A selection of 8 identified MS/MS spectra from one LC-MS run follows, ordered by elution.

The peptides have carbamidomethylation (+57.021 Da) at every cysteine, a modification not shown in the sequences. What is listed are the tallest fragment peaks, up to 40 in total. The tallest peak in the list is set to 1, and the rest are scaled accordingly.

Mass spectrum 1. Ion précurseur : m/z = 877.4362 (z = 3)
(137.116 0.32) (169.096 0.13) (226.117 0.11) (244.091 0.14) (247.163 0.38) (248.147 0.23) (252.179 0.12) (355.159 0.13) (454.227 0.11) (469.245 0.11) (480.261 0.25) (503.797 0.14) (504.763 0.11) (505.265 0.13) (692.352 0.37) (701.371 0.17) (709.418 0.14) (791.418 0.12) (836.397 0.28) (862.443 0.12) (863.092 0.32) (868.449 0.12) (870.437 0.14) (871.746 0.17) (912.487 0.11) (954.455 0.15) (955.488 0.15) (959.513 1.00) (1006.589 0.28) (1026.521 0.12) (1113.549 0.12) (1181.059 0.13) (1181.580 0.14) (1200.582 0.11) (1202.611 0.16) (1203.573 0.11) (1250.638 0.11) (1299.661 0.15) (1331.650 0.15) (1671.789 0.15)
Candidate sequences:
#1 RIGENLNASASSVENEPAVSSATQAK (0.90)
From protein: Little elongation complex subunit 2 (ICE2, Q659A1) | Measured neutral mass: 2629.287 Da | Residues the ladder does not order: R1-I2, G3-A8, N15-E16, P17-A18, S20-K26
What each peak is:
(137.116 0.32)(unassigned) (169.096 0.13)(int PA) (226.117 0.11)(unassigned) (244.091 0.14)(int EN) (247.163 0.38)(unassigned) (248.147 0.23)(unassigned) (252.179 0.12)(b2-18) (355.159 0.13)(unassigned) (454.227 0.11)(unassigned) (469.245 0.11)(b9-18^2+) (480.261 0.25)(y10^2+) (503.797 0.14)(unassigned) (504.763 0.11)(b10-18^2+) (505.265 0.13)(b10-17^2+) (692.352 0.37)(y7) (701.371 0.17)(unassigned) (709.418 0.14)(unassigned) (791.418 0.12)(y8) (836.397 0.28)(b16^2+) (862.443 0.12)(unassigned) (863.092 0.32)(unassigned) (868.449 0.12)(b8) (870.437 0.14)(unassigned) (871.746 0.17)(p-17^3+) (912.487 0.11)(unassigned) (954.455 0.15)(unassigned) (955.488 0.15)(b9) (959.513 1.00)(y10) (1006.589 0.28)(unassigned) (1026.521 0.12)(b10) (1113.549 0.12)(b11) (1181.059 0.13)(y24^2+) (1181.580 0.14)(unassigned) (1200.582 0.11)(b12) (1202.611 0.16)(y12) (1203.573 0.11)(unassigned) (1250.638 0.11)(unassigned) (1299.661 0.15)(b13) (1331.650 0.15)(y13) (1671.789 0.15)(b16)

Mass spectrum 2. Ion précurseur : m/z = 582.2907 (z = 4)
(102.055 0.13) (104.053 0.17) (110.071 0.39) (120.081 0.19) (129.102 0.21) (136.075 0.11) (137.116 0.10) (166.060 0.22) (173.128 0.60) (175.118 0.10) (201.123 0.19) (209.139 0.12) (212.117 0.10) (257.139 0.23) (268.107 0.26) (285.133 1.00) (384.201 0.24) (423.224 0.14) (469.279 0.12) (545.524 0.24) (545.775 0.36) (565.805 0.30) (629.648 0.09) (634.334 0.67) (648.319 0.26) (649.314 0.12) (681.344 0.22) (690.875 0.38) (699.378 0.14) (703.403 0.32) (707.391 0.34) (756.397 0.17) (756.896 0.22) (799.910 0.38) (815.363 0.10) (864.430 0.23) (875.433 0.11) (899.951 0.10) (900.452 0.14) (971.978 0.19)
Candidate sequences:
#1 FHVGSAESMLHVRPGGYTPQR (0.99)
From protein: GATOR1 complex protein DEPDC5 (DEPDC5, O75140) | Measured neutral mass: 2325.134 Da | Residues the ladder does not order: G4-S5, V12-R13, P14-Q20
What each peak is:
(102.055 0.13)(imm E) (104.053 0.17)(imm M) (110.071 0.39)(imm H) (120.081 0.19)(imm F) (129.102 0.21)(unassigned) (136.075 0.11)(imm Y) (137.116 0.10)(unassigned) (166.060 0.22)(unassigned) (173.128 0.60)(unassigned) (175.118 0.10)(y1) (201.123 0.19)(unassigned) (209.139 0.12)(unassigned) (212.117 0.10)(unassigned) (257.139 0.23)(a2) (268.107 0.26)(unassigned) (285.133 1.00)(b2) (384.201 0.24)(b3) (423.224 0.14)(y11^3+) (469.279 0.12)(unassigned) (545.524 0.24)(y20^4+) (545.775 0.36)(y20^4+ 13C) (565.805 0.30)(y10^2+) (629.648 0.09)(unassigned) (634.334 0.67)(y11^2+) (648.319 0.26)(unassigned) (649.314 0.12)(unassigned) (681.344 0.22)(y19^3+) (690.875 0.38)(y12^2+) (699.378 0.14)(unassigned) (703.403 0.32)(unassigned) (707.391 0.34)(unassigned) (756.397 0.17)(y13^2+) (756.896 0.22)(y13^2+ 13C) (799.910 0.38)(y14^2+) (815.363 0.10)(b8) (864.430 0.23)(y15^2+) (875.433 0.11)(y8) (899.951 0.10)(y16^2+) (900.452 0.14)(y16^2+ 13C) (971.978 0.19)(y18^2+)

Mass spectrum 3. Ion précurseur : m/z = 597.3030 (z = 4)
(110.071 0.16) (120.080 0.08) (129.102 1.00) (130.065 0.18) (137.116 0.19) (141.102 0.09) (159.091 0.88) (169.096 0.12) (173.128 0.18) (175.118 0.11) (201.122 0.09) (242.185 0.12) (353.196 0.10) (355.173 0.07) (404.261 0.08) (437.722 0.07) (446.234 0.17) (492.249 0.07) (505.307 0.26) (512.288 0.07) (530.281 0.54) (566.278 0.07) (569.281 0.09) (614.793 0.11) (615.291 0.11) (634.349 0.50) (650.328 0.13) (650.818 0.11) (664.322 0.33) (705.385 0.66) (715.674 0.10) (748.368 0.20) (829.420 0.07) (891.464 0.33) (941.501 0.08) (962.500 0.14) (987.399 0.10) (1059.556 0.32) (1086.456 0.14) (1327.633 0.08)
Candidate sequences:
#1 LKEEFQHAMGGVPAWAETTKR (0.98)
From protein: U3 small nucleolar RNA-associated protein 18 homolog (UTP18, Q9Y5J1) | Measured neutral mass: 2385.183 Da | Residues the ladder does not order: L1-K2, E3-A8, M9-G11, T19-K20
What each peak is:
(110.071 0.16)(imm H) (120.080 0.08)(imm F) (129.102 1.00)(unassigned) (130.065 0.18)(unassigned) (137.116 0.19)(unassigned) (141.102 0.09)(int PA-28) (159.091 0.88)(imm W) (169.096 0.12)(int PA) (173.128 0.18)(unassigned) (175.118 0.11)(y1) (201.122 0.09)(unassigned) (242.185 0.12)(b2) (353.196 0.10)(y6^2+) (355.173 0.07)(int PAW) (404.261 0.08)(y3) (437.722 0.07)(y7-17^2+) (446.234 0.17)(y7^2+) (492.249 0.07)(b8^2+) (505.307 0.26)(y4) (512.288 0.07)(unassigned) (530.281 0.54)(y9^2+) (566.278 0.07)(unassigned) (569.281 0.09)(unassigned) (614.793 0.11)(b11^2+) (615.291 0.11)(b11^2+ 13C) (634.349 0.50)(y5) (650.328 0.13)(unassigned) (650.818 0.11)(unassigned) (664.322 0.33)(b12^2+) (705.385 0.66)(y6) (715.674 0.10)(y19^3+) (748.368 0.20)(b14^2+) (829.420 0.07)(unassigned) (891.464 0.33)(y7) (941.501 0.08)(unassigned) (962.500 0.14)(y8) (987.399 0.10)(unassigned) (1059.556 0.32)(y9) (1086.456 0.14)(unassigned) (1327.633 0.08)(b12)

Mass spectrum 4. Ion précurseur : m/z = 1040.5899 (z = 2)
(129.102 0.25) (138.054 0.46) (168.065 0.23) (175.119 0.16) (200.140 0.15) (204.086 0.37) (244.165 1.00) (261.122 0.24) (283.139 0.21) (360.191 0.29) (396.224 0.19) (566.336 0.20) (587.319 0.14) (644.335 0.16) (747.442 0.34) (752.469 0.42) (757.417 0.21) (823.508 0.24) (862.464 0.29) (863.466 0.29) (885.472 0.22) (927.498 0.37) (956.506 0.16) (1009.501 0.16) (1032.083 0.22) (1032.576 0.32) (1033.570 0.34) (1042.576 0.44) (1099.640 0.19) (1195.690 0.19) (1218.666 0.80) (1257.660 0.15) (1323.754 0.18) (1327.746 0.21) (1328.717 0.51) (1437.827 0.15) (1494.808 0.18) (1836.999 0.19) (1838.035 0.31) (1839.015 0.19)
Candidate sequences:
#1 KQQSTALQASTLAPANLLPK (0.90)
From protein: Zinc finger protein 592 (ZNF592, Q92610) | Measured neutral mass: 2079.165 Da | Residues the ladder does not order: K1-A6, S10-L12, P14-L17, P19-K20
What each peak is:
(129.102 0.25)(y1-18) (138.054 0.46)(unassigned) (168.065 0.23)(unassigned) (175.119 0.16)(unassigned) (200.140 0.15)(unassigned) (204.086 0.37)(unassigned) (244.165 1.00)(y2) (261.122 0.24)(unassigned) (283.139 0.21)(int PAN) (360.191 0.29)(unassigned) (396.224 0.19)(int PANL) (566.336 0.20)(unassigned) (587.319 0.14)(unassigned) (644.335 0.16)(b6) (747.442 0.34)(unassigned) (752.469 0.42)(y7) (757.417 0.21)(b7) (823.508 0.24)(y8) (862.464 0.29)(b17^2+) (863.466 0.29)(unassigned) (885.472 0.22)(b8) (927.498 0.37)(unassigned) (956.506 0.16)(b9) (1009.501 0.16)(unassigned) (1032.083 0.22)(p-17^2+) (1032.576 0.32)(p-17^2+ 13C) (1033.570 0.34)(unassigned) (1042.576 0.44)(unassigned) (1099.640 0.19)(unassigned) (1195.690 0.19)(y12) (1218.666 0.80)(unassigned) (1257.660 0.15)(b12) (1323.754 0.18)(y13) (1327.746 0.21)(unassigned) (1328.717 0.51)(b13) (1437.827 0.15)(unassigned) (1494.808 0.18)(unassigned) (1836.999 0.19)(b18) (1838.035 0.31)(unassigned) (1839.015 0.19)(unassigned)

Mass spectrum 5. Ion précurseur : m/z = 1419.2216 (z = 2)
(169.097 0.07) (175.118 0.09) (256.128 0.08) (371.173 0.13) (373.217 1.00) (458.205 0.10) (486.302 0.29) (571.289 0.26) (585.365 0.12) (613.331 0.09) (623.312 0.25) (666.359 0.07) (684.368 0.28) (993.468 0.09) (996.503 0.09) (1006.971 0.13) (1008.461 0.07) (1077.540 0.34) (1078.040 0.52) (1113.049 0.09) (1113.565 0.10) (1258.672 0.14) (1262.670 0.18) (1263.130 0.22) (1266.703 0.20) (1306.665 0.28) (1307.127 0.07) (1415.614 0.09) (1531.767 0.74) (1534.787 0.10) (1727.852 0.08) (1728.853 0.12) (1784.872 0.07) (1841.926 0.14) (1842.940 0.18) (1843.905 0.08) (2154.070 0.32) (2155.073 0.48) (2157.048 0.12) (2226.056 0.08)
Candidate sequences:
#1 LISPAMAPGSAGGPVPGGNSSSSSSVVIPTR (0.90)
From protein: TBC1 domain family member 5 (TBC1D5, Q92609) | Measured neutral mass: 2836.429 Da | Residues the ladder does not order: L1-M6, P8-A11, G12-V15, P16-V26, P29-T30
What each peak is:
(169.097 0.07)(int PA) (175.118 0.09)(y1) (256.128 0.08)(int SPA) (371.173 0.13)(int PAMA) (373.217 1.00)(y3) (458.205 0.10)(unassigned) (486.302 0.29)(y4) (571.289 0.26)(unassigned) (585.365 0.12)(y5) (613.331 0.09)(b6) (623.312 0.25)(unassigned) (666.359 0.07)(b7-18) (684.368 0.28)(b7) (993.468 0.09)(unassigned) (996.503 0.09)(b11) (1006.971 0.13)(unassigned) (1008.461 0.07)(unassigned) (1077.540 0.34)(y24^2+) (1078.040 0.52)(y24^2+ 13C) (1113.049 0.09)(y25^2+) (1113.565 0.10)(unassigned) (1258.672 0.14)(unassigned) (1262.670 0.18)(unassigned) (1263.130 0.22)(unassigned) (1266.703 0.20)(unassigned) (1306.665 0.28)(b15) (1307.127 0.07)(unassigned) (1415.614 0.09)(unassigned) (1531.767 0.74)(y16) (1534.787 0.10)(unassigned) (1727.852 0.08)(unassigned) (1728.853 0.12)(unassigned) (1784.872 0.07)(unassigned) (1841.926 0.14)(y20) (1842.940 0.18)(y20 13C) (1843.905 0.08)(unassigned) (2154.070 0.32)(y24) (2155.073 0.48)(y24 13C) (2157.048 0.12)(unassigned) (2226.056 0.08)(unassigned)

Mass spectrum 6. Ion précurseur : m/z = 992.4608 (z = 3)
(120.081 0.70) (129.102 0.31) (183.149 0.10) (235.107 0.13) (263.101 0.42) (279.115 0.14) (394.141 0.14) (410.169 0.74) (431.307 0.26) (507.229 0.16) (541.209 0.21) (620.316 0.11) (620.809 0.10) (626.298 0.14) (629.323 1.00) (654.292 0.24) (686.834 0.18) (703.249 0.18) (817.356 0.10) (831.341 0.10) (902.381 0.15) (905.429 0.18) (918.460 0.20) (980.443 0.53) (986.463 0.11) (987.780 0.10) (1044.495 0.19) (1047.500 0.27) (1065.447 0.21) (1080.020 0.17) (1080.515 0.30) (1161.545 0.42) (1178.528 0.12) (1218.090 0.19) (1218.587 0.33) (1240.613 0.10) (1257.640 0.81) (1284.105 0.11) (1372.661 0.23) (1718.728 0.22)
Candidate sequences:
#1 FDFMLYAKPCCAVDPIENEEDRKK (0.99)
From protein: E3 ubiquitin-protein ligase UBR4 (UBR4, Q5T4S7) | Measured neutral mass: 2974.361 Da | Residues the ladder does not order: F1-D2, P9-V13, P15-I16, N18-D21, R22-K24
What each peak is:
(120.081 0.70)(imm F) (129.102 0.31)(y1-18) (183.149 0.10)(unassigned) (235.107 0.13)(a2) (263.101 0.42)(b2) (279.115 0.14)(int FM) (394.141 0.14)(int DFM) (410.169 0.74)(b3) (431.307 0.26)(y3) (507.229 0.16)(int DFML) (541.209 0.21)(b4) (620.316 0.11)(y10-18^2+) (620.809 0.10)(y10-17^2+) (626.298 0.14)(a5) (629.323 1.00)(y10^2+) (654.292 0.24)(b5) (686.834 0.18)(y11^2+) (703.249 0.18)(int PCCAVD) (817.356 0.10)(b6) (831.341 0.10)(unassigned) (902.381 0.15)(unassigned) (905.429 0.18)(unassigned) (918.460 0.20)(y7) (980.443 0.53)(y16^2+) (986.463 0.11)(p-18^3+) (987.780 0.10)(unassigned) (1044.495 0.19)(y17^2+) (1047.500 0.27)(y8) (1065.447 0.21)(unassigned) (1080.020 0.17)(y18^2+) (1080.515 0.30)(y18^2+ 13C) (1161.545 0.42)(y19^2+) (1178.528 0.12)(unassigned) (1218.090 0.19)(y20^2+) (1218.587 0.33)(y20^2+ 13C) (1240.613 0.10)(y10-17) (1257.640 0.81)(y10) (1284.105 0.11)(unassigned) (1372.661 0.23)(y11) (1718.728 0.22)(b14)

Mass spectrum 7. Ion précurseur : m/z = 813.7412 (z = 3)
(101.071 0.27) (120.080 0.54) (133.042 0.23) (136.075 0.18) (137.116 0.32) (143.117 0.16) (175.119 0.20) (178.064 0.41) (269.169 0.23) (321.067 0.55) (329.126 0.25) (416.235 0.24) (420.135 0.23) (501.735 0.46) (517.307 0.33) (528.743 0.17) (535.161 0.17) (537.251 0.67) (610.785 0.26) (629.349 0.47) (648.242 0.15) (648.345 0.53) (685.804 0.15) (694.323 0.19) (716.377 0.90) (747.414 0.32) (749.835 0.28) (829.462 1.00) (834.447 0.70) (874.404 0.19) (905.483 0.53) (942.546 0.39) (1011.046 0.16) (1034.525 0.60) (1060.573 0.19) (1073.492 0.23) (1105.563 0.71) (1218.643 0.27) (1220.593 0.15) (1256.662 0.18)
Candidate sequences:
#1 CIKNDATAQAFLAEASVMTQLR via the M+1 peak (0.90)
From protein: Tyrosine-protein kinase CSK (CSK, P41240) | Measured neutral mass: 2438.202 Da (M+1 peak) | Residues the ladder does not order: C1-A8, T19-L21
What each peak is:
(101.071 0.27)(imm Q) (120.080 0.54)(imm F) (133.042 0.23)(a1) (136.075 0.18)(unassigned) (137.116 0.32)(unassigned) (143.117 0.16)(unassigned) (175.119 0.20)(y1) (178.064 0.41)(unassigned) (269.169 0.23)(unassigned) (321.067 0.55)(unassigned) (329.126 0.25)(unassigned) (416.235 0.24)(unassigned) (420.135 0.23)(unassigned) (501.735 0.46)(b9^2+) (517.307 0.33)(y4) (528.743 0.17)(b10-17^2+) (535.161 0.17)(unassigned) (537.251 0.67)(b10^2+) (610.785 0.26)(b11^2+) (629.349 0.47)(unassigned) (648.242 0.15)(unassigned) (648.345 0.53)(y5) (685.804 0.15)(unassigned) (694.323 0.19)(unassigned) (716.377 0.90)(unassigned) (747.414 0.32)(y6) (749.835 0.28)(unassigned) (829.462 1.00)(unassigned) (834.447 0.70)(y7) (874.404 0.19)(b8) (905.483 0.53)(y8) (942.546 0.39)(unassigned) (1011.046 0.16)(unassigned) (1034.525 0.60)(y9) (1060.573 0.19)(unassigned) (1073.492 0.23)(b10) (1105.563 0.71)(y10) (1218.643 0.27)(y11) (1220.593 0.15)(unassigned) (1256.662 0.18)(unassigned)

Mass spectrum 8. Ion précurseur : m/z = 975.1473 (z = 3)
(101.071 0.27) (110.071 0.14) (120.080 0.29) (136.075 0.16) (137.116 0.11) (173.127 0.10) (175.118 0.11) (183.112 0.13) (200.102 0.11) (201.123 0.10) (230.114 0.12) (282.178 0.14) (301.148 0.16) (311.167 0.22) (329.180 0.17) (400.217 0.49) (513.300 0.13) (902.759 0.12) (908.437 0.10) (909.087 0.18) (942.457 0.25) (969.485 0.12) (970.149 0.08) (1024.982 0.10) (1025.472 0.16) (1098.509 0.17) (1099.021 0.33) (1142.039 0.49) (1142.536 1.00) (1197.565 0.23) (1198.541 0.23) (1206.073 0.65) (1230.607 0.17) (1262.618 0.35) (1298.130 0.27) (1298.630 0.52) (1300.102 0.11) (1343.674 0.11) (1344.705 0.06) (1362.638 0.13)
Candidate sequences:
#1 VTQAIQSFCLEKIEEMLENAERER (0.90)
From protein: Double-strand break repair protein MRE11 (MRE11, P49959) | Measured neutral mass: 2922.420 Da | Residues the ladder does not order: V1-T2, C9-E23
What each peak is:
(101.071 0.27)(imm Q) (110.071 0.14)(unassigned) (120.080 0.29)(imm F) (136.075 0.16)(unassigned) (137.116 0.11)(unassigned) (173.127 0.10)(a2) (175.118 0.11)(y1) (183.112 0.13)(b2-18) (200.102 0.11)(int QA) (201.123 0.10)(b2) (230.114 0.12)(int TQ) (282.178 0.14)(unassigned) (301.148 0.16)(int TQA) (311.167 0.22)(b3-18) (329.180 0.17)(b3) (400.217 0.49)(b4) (513.300 0.13)(b5) (902.759 0.12)(unassigned) (908.437 0.10)(y22^3+) (909.087 0.18)(unassigned) (942.457 0.25)(unassigned) (969.485 0.12)(p-17^3+) (970.149 0.08)(unassigned) (1024.982 0.10)(y16^2+) (1025.472 0.16)(unassigned) (1098.509 0.17)(y17^2+) (1099.021 0.33)(unassigned) (1142.039 0.49)(y18^2+) (1142.536 1.00)(y18^2+ 13C) (1197.565 0.23)(y19-17^2+) (1198.541 0.23)(unassigned) (1206.073 0.65)(y19^2+) (1230.607 0.17)(unassigned) (1262.618 0.35)(y20^2+) (1298.130 0.27)(y21^2+) (1298.630 0.52)(y21^2+ 13C) (1300.102 0.11)(unassigned) (1343.674 0.11)(unassigned) (1344.705 0.06)(unassigned) (1362.638 0.13)(unassigned)

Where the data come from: The sample comes from Homo sapiens. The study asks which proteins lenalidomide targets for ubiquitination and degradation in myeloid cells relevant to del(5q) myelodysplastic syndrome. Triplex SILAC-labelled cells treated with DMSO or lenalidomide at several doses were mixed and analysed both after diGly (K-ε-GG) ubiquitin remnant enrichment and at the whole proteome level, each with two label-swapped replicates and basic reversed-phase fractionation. For digestion, trypsin was used. Fragment ions were generated by HCD.